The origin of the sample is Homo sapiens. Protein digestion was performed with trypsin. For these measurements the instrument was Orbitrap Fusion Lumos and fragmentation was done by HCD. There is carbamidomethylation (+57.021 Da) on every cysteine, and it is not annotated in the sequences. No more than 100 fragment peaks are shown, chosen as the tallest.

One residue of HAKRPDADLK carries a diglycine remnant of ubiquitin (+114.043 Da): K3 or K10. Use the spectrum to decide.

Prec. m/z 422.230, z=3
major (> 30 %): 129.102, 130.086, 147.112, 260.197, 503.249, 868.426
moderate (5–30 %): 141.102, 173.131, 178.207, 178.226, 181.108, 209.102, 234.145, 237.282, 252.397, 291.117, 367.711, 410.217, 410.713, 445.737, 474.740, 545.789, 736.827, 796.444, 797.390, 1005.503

The position is K3, as in HAK[GG]RPDADLK. Ion evidence (y1 at 147.112, y2 at 260.197 and b8 2+ at 503.249) fits K3, not K10.

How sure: 99%
Explained peaks: 129.102 = y1-H2O, 130.086 = y1-NH3, 147.112 = y1, 181.108 = a2, 209.102 = b2, 260.197 = y2, 410.217 = b6 2+, 445.737 = b7 2+, 503.249 = b8 2+, 796.444 = y7-H2O, 1005.503 = b8